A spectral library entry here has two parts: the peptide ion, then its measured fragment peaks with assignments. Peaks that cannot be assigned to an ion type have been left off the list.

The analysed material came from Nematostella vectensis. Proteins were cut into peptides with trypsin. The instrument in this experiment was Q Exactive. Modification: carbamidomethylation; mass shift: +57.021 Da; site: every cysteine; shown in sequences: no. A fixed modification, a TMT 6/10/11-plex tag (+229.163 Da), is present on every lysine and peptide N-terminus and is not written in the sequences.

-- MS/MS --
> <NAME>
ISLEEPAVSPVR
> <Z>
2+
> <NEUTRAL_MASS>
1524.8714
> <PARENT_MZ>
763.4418
112.087 / 62 [imm R-17], 158.092 / 53 [y1-17],
169.133 / 75 [internal PV-28], 175.118 / 466 [y1],
197.128 / 84 [internal PV], 230.169 / 999 [cleaved tag],
315.258 / 378 [a1], 343.253 / 372 [b1],
354.212 / 242 [y3-17], 371.238 / 94 [y3],
430.284 / 212 [b2], 441.244 / 114 [y4-17],
458.270 / 64 [y4], 543.369 / 124 [b3],
644.416 / 61 [a4], 672.410 / 274 [b4],
725.427 / 635 [y7], 754.435 / 144 [parent-18^2+],
773.457 / 78 [a5], 801.451 / 467 [b5],
854.469 / 207 [y8], 941.544 / 52 [a7],
969.540 / 234 [b7], 983.511 / 155 [y9],
1068.611 / 127 [b8], 1096.597 / 127 [y10],
1155.641 / 110 [b9], 1183.627 / 620 [y11]
Assignment confidence: 0.99